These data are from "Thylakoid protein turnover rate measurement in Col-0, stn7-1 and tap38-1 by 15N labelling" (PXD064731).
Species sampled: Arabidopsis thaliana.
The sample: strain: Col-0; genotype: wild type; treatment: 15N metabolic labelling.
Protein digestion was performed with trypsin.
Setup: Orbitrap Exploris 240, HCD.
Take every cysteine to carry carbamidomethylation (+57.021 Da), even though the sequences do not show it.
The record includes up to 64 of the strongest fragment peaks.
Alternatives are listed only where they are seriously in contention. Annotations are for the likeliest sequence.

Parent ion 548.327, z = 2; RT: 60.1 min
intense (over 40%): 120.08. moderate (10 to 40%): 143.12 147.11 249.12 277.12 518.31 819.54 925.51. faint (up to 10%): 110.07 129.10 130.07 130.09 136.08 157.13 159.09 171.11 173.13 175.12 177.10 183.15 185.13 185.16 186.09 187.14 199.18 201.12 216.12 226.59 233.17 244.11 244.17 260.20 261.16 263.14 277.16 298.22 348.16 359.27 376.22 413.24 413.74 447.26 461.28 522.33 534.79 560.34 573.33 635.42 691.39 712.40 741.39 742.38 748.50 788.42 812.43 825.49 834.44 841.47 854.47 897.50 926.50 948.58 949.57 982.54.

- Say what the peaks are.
  * 120.08 = F immonium
* 129.10 = y1-18
* 130.09 = y1-17
* 136.08 = Y immonium
* 147.11 = y1
* 157.13 = internal-AI-28
* 185.13 = internal-AI
* 249.12 = a2
* 260.20 = y2
* 263.14 = internal-YV
* 277.12 = b2
* 277.16 = internal-IY
* 298.22 = internal-AII
* 348.16 = b3
* 359.27 = y3
* 376.22 = internal-IYV
* 461.28 = internal-AIIY
* 522.33 = y4
* 635.42 = y5
* 748.50 = y6
* 819.54 = y7
* 948.58 = y8

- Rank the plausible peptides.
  {"FEAIIYVLK": "99%"}